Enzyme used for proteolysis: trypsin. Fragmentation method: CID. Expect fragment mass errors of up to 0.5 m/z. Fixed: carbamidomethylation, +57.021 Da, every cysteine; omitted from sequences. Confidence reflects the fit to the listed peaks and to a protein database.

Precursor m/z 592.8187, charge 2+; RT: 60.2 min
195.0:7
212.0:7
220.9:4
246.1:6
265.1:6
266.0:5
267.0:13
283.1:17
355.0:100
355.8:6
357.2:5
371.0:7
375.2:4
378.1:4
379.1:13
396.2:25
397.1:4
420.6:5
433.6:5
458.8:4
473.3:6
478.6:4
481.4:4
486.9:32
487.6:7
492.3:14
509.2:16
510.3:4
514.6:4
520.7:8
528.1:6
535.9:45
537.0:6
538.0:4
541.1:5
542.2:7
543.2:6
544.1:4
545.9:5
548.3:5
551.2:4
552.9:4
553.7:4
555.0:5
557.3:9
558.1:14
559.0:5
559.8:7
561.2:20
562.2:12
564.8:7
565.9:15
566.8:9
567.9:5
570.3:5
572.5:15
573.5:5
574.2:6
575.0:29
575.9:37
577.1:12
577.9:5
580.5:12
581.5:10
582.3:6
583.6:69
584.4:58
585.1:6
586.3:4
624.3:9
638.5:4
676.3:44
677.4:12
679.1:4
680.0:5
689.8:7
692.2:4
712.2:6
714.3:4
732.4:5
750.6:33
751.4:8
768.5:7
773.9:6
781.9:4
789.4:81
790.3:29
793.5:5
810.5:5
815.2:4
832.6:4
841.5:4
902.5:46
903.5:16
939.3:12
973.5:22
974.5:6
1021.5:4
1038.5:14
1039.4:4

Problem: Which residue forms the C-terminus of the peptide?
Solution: K, lysine.

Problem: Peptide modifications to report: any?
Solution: No modifications to list.

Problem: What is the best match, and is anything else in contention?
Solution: NPALLDWEVK
Estimated confidence: almost certain

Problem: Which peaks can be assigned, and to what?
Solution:
b2-NH3 195.0
b2 212.0
y2 246.1
b3-H2O 265.1
b3 283.1
y3-H2O 357.2
y3 375.2
b4-H2O 378.1
b4-NH3 379.1
b4 396.2
b4 iso1 397.1
b5-NH3 492.3
b5 509.2
b5 iso1 510.3
y9²⁺ 535.9
y4 561.2
prec-H2O²⁺ 583.6
b6 624.3
y5 676.3
y5 iso1 677.4
y6 789.4
y6 iso1 790.3
b7 810.5
y7 902.5
y7 iso1 903.5
b8 939.3
y8 973.5
y8 iso1 974.5
b9-NH3 1021.5
b9 1038.5
b9 iso1 1039.4